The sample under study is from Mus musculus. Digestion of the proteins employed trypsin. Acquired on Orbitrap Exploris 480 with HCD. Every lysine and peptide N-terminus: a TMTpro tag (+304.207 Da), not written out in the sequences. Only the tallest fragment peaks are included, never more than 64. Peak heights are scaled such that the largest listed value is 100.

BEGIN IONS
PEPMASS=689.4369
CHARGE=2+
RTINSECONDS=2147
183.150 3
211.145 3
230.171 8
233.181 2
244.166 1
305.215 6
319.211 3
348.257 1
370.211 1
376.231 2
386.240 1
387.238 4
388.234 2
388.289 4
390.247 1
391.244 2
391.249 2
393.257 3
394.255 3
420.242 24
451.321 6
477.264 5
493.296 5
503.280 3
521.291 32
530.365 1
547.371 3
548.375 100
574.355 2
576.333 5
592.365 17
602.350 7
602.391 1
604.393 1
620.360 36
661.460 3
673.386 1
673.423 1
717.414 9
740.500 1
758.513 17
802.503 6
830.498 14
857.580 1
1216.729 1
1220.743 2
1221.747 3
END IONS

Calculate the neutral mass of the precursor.
Neutral mass: 1376.859 Da; formula: (m/z − 1.00728) × 2.

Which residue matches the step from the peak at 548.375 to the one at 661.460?
The step is 113.085; leucine or isoleucine (L/I) has residue mass 113.084 and matches it.

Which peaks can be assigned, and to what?
mz,ion
451.321,y1
548.375,y2
661.460,y3
758.513,y4
857.580,y5
420.242,b1
521.291,b2
620.360,b3
717.414,b4
830.498,b5
530.365,y2-18
740.500,y4-18
503.280,b2-18
602.350,b3-18
493.296,a2
592.365,a3
802.503,a5
183.150,int(PI-28)
211.145,int(PI)
305.215,intact tag

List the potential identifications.
DTVPIPK (99%)

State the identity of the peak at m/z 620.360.
Peak at m/z 620.360, assigned b3: the first 3 residues (DTV), charge 1+.

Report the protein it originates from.
Phosphoenolpyruvate carboxykinase, cytosolic [GTP] (Pck1, Q9Z2V4), residues 101 to 107.

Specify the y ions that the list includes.
y1, y2, y3, y4 and y5.